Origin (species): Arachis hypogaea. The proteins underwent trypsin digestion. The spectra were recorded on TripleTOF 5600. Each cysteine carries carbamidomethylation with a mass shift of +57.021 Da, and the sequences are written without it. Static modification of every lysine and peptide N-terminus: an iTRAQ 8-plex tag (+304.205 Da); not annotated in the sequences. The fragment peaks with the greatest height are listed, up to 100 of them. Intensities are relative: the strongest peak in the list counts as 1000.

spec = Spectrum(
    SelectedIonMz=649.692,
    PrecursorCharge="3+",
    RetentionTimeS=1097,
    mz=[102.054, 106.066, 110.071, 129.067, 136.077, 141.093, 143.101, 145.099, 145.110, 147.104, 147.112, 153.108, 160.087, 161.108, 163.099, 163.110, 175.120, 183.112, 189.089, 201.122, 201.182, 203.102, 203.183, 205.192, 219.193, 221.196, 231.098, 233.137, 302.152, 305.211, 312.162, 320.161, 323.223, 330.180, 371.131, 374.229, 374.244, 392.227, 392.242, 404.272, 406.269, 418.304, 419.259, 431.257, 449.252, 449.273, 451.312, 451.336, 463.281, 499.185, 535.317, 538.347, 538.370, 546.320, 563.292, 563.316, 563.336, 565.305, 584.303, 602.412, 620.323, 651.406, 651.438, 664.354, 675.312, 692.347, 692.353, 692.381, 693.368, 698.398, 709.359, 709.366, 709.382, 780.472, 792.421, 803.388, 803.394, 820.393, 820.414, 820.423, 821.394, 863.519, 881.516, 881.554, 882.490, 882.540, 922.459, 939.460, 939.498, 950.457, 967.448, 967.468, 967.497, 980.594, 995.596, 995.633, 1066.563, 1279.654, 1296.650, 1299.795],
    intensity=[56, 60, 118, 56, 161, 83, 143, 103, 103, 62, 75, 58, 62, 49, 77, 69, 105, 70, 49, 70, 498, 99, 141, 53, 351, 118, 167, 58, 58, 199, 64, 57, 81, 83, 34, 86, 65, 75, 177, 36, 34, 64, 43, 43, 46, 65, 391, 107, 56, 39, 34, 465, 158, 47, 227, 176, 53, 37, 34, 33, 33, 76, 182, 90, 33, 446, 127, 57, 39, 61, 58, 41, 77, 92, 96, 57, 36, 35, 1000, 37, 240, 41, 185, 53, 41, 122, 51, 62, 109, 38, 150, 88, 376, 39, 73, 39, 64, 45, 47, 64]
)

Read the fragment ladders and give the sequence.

The precursor, m/z 649.692 with charge state 3+, has neutral mass 1946.054 Da.

y series (read from the C-terminus; start 19.018, water plus a proton):
y1 451.312: +432.294 = K(+304.21)
y2 538.347: +87.035 = S
y3 651.438: +113.091 = L/I
y4 780.472: +129.034 = E
y5 881.516: +101.044 = T
y6 980.594: +99.078 = V
Whole peptide (MH+) minus the last y ion: 966.47 = unidentified residues

b ladder as read from the N-terminus, with a proton (1.007) as the base:
b1 392.242: +391.235 = S with the terminal +304.21
b2 449.273: +57.031 = G
b3 563.316: +114.043 = N
b4 692.353: +129.037 = E
b5 820.414: +128.061 = Q
b6 967.468: +147.054 = F

The peptide assignment is SGNEQFVTELSK, for which the calculated mass is 1946.057 Da. The ladders do not distinguish L from I.

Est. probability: 99%
Annotation: b5 820.41; y2 538.35; y1 451.31; whole tag 305.21; y5 881.52; y3 651.44; b1 392.24; b3 563.32; b4 692.35; a5 792.42; y4 780.47; a4 664.35; b6 967.47; b2 449.27; b7 1066.56; b5-NH3 803.39; imm E 102.05; b9 1296.65; b2-H2O 431.26; y5-H2O 863.52; y6 980.59; b6-NH3 950.46; a3 535.32; b4-NH3 675.31